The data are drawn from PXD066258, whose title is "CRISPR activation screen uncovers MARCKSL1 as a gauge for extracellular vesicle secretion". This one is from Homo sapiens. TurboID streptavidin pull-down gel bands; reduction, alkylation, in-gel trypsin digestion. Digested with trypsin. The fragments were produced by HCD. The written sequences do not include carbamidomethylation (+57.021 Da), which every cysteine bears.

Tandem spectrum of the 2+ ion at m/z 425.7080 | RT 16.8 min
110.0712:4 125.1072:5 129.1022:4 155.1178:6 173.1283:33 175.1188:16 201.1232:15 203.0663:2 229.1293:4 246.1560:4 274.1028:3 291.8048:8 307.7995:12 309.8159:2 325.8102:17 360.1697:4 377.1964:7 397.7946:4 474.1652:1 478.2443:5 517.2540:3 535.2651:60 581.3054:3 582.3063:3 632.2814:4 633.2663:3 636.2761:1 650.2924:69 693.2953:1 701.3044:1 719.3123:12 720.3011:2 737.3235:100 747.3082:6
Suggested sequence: LSDGTMAR
Assignment confidence: 99%
Close rivals: nothing close
Chemical formula: C33H59N11O13S
Theoretical neutral mass: 849.4015 Da
Precursor error: -0.0 ppm
Share of listed intensity explained: 82%
Backbone bonds with an ion: 7 of 7
Taxon: Homo sapiens
Neutral mass: 849.401 Da
Order taken from the database: none
Marked peaks:
173.13 a2
175.12 y1
201.12 b2
203.07 internal SD
229.13 y2-17
246.16 y2
274.10 internal DGT
360.17 y3-17
377.20 y3
478.24 y4
517.25 y5-18
535.27 y5
632.28 y6-18
633.27 y6-17
650.29 y6
719.31 y7-18
720.30 y7-17
737.32 y7